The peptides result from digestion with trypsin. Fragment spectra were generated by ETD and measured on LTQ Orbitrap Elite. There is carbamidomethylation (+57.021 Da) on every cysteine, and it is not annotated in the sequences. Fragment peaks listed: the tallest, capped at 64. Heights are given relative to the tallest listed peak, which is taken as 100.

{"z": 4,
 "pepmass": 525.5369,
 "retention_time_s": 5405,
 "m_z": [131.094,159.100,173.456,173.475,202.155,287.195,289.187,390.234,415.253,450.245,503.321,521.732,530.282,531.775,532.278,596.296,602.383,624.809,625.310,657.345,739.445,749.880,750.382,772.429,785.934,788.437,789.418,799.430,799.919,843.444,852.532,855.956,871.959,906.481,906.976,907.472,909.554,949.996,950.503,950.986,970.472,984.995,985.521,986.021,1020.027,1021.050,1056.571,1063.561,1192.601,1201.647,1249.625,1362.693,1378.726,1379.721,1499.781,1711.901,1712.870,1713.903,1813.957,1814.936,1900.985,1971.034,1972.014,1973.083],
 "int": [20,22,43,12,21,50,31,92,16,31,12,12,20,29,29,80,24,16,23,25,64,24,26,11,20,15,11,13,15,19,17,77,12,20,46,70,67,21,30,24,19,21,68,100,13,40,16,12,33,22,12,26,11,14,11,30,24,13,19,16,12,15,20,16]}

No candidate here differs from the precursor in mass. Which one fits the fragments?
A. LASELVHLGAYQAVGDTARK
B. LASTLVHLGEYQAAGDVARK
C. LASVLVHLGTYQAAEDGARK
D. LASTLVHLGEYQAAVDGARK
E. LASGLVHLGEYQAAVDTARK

Pick D, LASTLVHLGEYQAAVDGARK.

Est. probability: 99%
Matched peaks:
- 986.021: c19 2+ 13C
- 390.234: c4
- 596.296: z11 2+
- 855.956: z16 2+
- 907.472: c18 2+
- 985.521: c19 2+
- 909.554: c9
- 739.445: c7
- 287.195: z2
- 1192.601: z11+H
- 289.187: c3
- 450.245: z9 2+
- 950.503: z18 2+ 13C
- 1711.901: z16+H
- 532.278: z10 2+ 13C
- 531.775: z10 2+
- 1362.693: z13+H
- 750.382: z14 2+ 13C
- 602.383: c6
- 749.880: z14 2+
- 625.310: z12 2+ 13C
- 1201.647: c11
- 202.155: c2
- 949.996: z18 2+
- 131.094: z1
- 530.282: z5
- 906.481: z17 2+
- 785.934: c15 2+
- 1813.957: c18
- 843.444: c16 2+
- 852.532: c8
- 624.809: z12 2+
- 415.253: z4
- 1971.034: z19+H
- 871.959: c17 2+
- 1249.625: z12+H
- 503.321: c5
- 772.429: z8+H